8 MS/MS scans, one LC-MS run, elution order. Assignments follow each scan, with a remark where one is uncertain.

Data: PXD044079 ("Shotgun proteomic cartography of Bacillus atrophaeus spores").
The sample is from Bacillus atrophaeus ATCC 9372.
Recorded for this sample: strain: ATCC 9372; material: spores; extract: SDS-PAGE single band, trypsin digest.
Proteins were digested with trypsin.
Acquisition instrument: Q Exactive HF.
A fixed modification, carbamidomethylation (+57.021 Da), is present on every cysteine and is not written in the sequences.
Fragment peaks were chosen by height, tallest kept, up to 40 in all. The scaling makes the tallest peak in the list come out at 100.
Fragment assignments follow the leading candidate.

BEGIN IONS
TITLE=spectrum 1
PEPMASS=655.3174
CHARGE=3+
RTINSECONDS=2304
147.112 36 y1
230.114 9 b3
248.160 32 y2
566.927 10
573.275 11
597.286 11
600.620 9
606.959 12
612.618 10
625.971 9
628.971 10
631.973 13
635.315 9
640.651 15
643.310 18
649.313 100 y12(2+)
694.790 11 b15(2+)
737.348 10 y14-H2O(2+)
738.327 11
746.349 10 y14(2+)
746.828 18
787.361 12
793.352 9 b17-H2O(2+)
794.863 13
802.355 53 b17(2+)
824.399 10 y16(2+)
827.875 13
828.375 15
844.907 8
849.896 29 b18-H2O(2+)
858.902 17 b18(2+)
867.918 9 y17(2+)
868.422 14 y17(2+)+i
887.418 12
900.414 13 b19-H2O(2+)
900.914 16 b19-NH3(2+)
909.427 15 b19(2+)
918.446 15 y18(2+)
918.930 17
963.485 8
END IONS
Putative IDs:
1. AGTSGVHGAPLGSEESKLTK with a calcium ion in place of two protons (+37.947 Da); the site is not settled - uncertain

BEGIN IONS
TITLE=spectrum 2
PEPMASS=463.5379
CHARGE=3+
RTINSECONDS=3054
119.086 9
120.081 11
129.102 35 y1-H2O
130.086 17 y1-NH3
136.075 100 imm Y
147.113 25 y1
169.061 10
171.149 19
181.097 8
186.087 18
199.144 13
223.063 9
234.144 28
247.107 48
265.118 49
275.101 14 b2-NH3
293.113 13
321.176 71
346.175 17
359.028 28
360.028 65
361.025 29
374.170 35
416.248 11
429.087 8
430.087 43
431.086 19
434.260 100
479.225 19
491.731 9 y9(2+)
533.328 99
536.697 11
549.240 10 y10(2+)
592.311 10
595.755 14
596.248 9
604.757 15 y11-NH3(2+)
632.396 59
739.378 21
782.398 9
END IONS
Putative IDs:
1. YQDGDQVVEVAK with a calcium ion in place of two protons (+37.947 Da); the site is not settled - uncertain

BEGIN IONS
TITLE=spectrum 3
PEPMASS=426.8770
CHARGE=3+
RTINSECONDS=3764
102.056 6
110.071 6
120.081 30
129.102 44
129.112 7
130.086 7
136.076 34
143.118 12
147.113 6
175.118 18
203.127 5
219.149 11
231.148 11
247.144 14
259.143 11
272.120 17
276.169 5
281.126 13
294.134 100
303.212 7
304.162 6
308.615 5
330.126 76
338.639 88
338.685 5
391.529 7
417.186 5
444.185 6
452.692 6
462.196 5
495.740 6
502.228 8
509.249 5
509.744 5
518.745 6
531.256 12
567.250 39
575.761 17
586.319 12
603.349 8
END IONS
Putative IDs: no peptide assigned

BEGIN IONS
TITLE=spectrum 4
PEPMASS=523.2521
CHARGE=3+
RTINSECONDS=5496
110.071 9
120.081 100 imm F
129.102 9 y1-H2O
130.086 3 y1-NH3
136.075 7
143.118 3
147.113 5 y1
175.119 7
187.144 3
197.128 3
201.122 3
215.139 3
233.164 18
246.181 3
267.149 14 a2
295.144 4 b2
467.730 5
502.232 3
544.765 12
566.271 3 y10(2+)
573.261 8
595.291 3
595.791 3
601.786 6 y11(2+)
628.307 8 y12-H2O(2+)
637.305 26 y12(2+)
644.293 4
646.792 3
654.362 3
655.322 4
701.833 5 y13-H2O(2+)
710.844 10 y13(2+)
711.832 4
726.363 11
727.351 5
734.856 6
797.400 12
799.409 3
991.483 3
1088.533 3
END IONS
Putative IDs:
1. FFAAGADIKEFVSK + a calcium ion in place of two protons (+37.947 Da) (site open) - uncertain

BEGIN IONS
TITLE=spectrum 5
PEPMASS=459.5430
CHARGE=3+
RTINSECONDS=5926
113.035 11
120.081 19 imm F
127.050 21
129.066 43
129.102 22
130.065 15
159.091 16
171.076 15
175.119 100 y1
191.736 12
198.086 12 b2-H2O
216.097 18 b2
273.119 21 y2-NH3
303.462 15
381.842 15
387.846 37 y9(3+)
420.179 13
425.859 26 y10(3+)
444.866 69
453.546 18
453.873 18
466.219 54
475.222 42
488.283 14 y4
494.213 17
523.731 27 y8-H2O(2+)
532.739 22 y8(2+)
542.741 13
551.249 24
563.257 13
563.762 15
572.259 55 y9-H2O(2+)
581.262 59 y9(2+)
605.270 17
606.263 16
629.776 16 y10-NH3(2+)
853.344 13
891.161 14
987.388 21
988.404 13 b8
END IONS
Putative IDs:
1. TNPDYLFVVDR with a calcium ion in place of two protons (+37.947 Da) (unlocalised) - probable

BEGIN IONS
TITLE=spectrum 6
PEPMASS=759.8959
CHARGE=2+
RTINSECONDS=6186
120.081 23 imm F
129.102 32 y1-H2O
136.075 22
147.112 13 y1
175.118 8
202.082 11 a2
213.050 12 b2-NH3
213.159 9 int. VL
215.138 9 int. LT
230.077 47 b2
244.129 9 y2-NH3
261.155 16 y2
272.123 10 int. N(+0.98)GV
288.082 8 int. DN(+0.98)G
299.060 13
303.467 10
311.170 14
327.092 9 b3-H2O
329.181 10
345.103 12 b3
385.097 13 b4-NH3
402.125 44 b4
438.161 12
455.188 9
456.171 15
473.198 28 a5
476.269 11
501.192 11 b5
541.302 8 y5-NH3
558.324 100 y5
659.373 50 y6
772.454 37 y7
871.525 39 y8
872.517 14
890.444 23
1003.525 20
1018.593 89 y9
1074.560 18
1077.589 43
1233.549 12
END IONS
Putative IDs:
1. NDN(+0.98)GVFVLTPSLNK - secure

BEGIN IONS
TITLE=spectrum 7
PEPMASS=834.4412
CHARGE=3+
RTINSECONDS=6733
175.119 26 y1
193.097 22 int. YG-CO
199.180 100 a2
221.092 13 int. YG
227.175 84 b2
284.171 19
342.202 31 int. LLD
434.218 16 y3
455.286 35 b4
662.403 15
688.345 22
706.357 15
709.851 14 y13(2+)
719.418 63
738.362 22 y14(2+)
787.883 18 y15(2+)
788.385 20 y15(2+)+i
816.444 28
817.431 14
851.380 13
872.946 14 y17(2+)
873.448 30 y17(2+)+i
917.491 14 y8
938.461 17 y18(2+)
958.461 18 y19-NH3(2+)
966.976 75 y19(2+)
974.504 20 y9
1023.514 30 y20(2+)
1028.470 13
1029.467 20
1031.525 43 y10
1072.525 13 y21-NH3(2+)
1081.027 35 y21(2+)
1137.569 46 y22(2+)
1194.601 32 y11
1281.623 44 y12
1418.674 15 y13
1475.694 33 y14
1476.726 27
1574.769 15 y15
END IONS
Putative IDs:
1. LLLDIGMGIVGHSYGGPTTAIVCR selected as M+1 - secure

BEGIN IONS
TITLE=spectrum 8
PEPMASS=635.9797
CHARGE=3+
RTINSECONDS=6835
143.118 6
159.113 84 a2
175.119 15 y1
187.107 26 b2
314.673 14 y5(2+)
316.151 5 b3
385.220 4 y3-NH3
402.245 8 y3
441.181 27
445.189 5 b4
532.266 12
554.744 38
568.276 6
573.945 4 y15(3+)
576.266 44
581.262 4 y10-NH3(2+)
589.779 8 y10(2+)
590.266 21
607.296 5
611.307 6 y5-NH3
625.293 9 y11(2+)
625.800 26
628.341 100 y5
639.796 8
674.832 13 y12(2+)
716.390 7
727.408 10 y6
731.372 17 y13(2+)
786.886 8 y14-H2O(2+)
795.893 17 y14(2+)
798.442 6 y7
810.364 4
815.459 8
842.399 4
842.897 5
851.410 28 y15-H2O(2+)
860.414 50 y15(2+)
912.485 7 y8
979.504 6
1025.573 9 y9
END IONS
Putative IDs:
1. SVEELVADLNAVPENIR with a calcium ion in place of two protons (+37.947 Da); the site is not settled - probable